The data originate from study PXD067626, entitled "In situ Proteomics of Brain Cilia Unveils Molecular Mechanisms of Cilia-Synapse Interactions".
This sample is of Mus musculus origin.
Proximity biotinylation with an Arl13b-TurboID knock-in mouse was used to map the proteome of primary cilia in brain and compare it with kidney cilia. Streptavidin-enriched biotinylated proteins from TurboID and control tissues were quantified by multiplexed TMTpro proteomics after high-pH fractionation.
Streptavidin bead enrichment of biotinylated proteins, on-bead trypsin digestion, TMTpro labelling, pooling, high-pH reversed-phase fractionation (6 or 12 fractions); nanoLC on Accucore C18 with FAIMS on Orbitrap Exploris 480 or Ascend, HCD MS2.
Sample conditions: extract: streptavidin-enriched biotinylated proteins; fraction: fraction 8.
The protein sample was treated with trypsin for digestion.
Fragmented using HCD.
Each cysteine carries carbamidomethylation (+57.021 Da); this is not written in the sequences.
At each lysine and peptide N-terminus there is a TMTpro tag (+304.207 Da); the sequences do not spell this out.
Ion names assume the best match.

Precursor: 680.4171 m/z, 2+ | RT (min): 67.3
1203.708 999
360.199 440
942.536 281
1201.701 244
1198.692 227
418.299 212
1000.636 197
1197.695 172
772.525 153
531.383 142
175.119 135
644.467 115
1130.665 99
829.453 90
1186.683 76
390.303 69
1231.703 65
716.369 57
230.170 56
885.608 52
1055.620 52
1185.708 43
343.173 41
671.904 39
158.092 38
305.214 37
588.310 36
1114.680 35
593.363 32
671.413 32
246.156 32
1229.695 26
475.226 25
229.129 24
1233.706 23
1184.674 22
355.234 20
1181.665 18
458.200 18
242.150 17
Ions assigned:
158.092 → y1-17
175.119 → y1
229.129 → y2-17
242.150 → int(LQ)
246.156 → y2
305.214 → whole tag
343.173 → y3-17
355.234 → int(LLQ)
360.199 → y3
390.303 → a1
418.299 → b1
458.200 → y4-17
475.226 → y4
531.383 → b2
588.310 → y5
644.467 → b3
671.413 → precursor-18^2
671.904 → precursor-17^2
716.369 → y6
772.525 → b4
829.453 → y7
885.608 → b5
942.536 → y8
1000.636 → b6
1114.680 → b7
1185.708 → b8
Proposed sequence: ILLQIDNAR - 95%
Modifications: only the fixed ones | Chemical formula: C54[13C]7H107N15[15N]2O17 | Mass error: -0.7 ppm | Explained intensity: 53% | Precursor neutral mass: 1358.820 Da | Order taken from the database: none